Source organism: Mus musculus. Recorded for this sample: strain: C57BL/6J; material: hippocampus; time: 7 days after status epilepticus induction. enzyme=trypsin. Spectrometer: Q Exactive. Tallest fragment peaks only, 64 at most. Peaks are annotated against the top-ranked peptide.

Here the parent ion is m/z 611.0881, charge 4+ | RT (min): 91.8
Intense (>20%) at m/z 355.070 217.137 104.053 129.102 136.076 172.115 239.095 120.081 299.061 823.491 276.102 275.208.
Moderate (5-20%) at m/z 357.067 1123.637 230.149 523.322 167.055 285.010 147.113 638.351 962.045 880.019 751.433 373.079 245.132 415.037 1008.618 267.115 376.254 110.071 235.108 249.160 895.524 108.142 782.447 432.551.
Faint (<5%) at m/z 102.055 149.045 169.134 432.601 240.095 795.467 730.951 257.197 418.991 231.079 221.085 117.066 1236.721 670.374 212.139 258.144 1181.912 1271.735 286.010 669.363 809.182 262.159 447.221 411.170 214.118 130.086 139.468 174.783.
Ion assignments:
| m/z | ion |
|---|---|
| 147.11 | y1 |
| 275.21 | y2 |
| 376.25 | y3 |
| 523.32 | y4 |
| 638.35 | y5 |
| 751.43 | y6 |
| 823.49 | y14^2 |
| 880.02 | y15^2 |
| 245.13 | b2 |
| 129.10 | y1-H2O |
| 130.09 | y1-NH3 |
| 257.20 | y2-H2O |
| 217.14 | a2 |
| 212.14 | internal TK-H2O |
| 230.15 | internal TK |
| 258.14 | internal ISG |
| 276.10 | internal SGM |
| 102.06 | imm. E |
| 104.05 | imm. M |
| 120.08 | imm. F |
| 136.08 | imm. Y |
ID: MISGMYLGEIVRNILIDFTKK - very likely, 90%
Formula: C111H185N27O30S2
Monoisotopic mass: 2440.3222 Da
Precursor error: +0.4 ppm
Bonds covered: 9 of 20
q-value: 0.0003
Taxon: Mus musculus
Precursor neutral mass: 2440.323 Da
Order not fixed by the main ion series: M1-I2, S3-Y6, G8-L15